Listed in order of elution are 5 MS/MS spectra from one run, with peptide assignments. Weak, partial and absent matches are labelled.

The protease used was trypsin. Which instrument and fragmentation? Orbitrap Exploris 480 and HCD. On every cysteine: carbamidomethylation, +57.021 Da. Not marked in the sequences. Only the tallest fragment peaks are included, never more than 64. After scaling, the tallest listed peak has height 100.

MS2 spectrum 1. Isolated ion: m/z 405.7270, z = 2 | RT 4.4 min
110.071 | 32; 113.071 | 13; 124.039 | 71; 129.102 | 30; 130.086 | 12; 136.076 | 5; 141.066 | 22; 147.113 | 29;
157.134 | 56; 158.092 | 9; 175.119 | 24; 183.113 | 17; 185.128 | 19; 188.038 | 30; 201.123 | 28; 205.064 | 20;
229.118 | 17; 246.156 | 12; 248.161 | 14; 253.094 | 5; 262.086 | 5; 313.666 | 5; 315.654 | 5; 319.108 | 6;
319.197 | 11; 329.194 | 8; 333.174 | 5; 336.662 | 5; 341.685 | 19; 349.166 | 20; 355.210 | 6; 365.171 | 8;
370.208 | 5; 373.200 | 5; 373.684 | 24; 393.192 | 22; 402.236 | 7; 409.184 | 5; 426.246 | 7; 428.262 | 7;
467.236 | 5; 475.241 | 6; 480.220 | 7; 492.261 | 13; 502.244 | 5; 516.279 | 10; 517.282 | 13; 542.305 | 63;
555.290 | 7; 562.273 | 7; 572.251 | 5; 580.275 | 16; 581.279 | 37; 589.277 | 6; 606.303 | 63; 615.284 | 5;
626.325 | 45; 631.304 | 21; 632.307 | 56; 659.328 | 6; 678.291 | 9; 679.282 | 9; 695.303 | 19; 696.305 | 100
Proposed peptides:
  ALAEAHAK	95%
Modified residues: none; Elemental formula: C35H59N11O11; Calculated monoisotopic mass: 809.4396 Da; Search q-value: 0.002; Neutral mass: 809.439 Da; Order not shown by the fragments: H6-A7
Marked peaks:
m/z 110.071: Imm-H
m/z 129.102: y1-H2O+
m/z 130.086: y1-NH3+
m/z 147.113: y1+
m/z 157.134: a2+
m/z 185.128: b2+
m/z 201.123: y2-NH3+
m/z 313.666: y6++
m/z 355.210: y3+
m/z 370.208: y7++
m/z 409.184: int(AEAH)
m/z 426.246: y4+
m/z 555.290: y5+
m/z 626.325: y6+

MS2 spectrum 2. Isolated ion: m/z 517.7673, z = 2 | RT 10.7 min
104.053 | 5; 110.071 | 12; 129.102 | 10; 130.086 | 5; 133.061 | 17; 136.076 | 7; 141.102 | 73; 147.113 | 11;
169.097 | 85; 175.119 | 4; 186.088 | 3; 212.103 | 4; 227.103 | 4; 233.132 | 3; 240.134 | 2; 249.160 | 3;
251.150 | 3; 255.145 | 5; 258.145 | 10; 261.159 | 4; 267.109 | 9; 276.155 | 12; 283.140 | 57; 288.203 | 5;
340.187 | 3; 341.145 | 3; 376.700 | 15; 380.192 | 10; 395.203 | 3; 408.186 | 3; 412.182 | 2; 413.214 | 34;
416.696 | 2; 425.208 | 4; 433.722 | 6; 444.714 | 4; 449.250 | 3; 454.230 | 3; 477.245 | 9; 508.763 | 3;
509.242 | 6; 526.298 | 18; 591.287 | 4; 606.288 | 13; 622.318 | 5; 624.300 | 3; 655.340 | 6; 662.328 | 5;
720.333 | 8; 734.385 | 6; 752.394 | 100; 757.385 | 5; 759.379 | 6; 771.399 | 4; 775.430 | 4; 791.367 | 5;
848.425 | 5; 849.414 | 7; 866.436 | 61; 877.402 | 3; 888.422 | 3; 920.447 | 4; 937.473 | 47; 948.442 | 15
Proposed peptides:
  LEEHLHEK	55%
Neutral mass: 1033.520 Da
Marked peaks:
m/z 110.071: Imm-H
m/z 129.102: y1-H2O+
m/z 130.086: y1-NH3+
m/z 147.113: y1+
m/z 258.145: y2-H2O+
m/z 276.155: y2+
m/z 380.192: b6++
m/z 395.203: y3-H2O+
m/z 413.214: y3+
m/z 444.714: b7++
m/z 508.763: precursor-H2O++
m/z 526.298: y4+
m/z 622.318: b5+
m/z 759.379: b6+
m/z 888.422: b7+

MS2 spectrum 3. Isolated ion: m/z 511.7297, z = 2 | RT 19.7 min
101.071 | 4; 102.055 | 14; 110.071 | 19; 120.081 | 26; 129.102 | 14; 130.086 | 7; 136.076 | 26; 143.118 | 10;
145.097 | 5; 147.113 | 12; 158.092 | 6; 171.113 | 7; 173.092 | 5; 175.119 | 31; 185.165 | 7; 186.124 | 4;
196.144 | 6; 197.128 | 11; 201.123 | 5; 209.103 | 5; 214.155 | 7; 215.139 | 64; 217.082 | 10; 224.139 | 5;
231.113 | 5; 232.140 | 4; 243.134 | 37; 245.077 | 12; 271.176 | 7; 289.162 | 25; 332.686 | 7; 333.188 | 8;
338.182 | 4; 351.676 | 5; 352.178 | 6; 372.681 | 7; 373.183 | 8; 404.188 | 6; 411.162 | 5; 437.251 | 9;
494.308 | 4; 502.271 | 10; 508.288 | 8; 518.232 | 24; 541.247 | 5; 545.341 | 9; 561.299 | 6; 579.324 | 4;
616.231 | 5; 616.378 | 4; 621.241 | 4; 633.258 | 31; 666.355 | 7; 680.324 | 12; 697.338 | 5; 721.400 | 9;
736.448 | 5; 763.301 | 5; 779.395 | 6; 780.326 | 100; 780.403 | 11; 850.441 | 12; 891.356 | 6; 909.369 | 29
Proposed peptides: none found
Neutral mass: 1021.445 Da

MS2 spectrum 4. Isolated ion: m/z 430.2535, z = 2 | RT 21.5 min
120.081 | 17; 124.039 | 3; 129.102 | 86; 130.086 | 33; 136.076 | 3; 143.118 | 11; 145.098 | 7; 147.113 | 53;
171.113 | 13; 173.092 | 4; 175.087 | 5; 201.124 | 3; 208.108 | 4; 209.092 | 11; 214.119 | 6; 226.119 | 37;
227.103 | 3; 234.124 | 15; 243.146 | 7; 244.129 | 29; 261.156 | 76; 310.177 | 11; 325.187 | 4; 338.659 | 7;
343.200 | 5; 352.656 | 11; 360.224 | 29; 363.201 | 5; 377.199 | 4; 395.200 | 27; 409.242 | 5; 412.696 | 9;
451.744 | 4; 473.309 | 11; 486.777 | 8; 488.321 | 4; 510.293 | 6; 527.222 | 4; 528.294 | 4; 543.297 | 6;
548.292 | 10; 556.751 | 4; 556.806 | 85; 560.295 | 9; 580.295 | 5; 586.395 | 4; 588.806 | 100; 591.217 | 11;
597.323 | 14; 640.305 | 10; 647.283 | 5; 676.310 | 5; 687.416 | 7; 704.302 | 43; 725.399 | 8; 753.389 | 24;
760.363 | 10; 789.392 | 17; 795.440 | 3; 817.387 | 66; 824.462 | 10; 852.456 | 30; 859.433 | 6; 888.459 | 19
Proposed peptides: not identified
Neutral mass: 858.492 Da
Several fragments fit a peptide of similar m/z: LGM[+15.9949]DRDIIVNK [z=3] - y1+ 147.113, b2+ 171.113, y2+ 261.156, y3+ 360.224, y4+ 473.309, y5+ 586.395, b6+ 704.302, b7+ 817.387

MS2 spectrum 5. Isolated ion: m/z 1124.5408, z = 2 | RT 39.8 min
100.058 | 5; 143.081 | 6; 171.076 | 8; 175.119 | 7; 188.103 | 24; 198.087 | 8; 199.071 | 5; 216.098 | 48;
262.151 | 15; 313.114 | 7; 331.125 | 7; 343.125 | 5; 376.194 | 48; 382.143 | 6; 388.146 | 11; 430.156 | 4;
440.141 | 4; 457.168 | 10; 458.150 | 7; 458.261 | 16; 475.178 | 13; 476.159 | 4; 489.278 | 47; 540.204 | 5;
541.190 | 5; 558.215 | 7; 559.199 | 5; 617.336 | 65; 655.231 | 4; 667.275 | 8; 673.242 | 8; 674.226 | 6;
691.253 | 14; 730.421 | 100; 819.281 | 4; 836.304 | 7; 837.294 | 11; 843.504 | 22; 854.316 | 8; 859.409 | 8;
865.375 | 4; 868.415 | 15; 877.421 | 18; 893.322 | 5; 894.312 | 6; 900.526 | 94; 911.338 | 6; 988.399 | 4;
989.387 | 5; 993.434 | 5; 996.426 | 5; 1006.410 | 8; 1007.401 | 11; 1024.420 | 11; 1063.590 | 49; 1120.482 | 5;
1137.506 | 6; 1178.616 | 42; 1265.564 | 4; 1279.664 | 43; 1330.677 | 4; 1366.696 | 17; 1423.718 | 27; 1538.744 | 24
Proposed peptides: not identified
Neutral mass: 2247.067 Da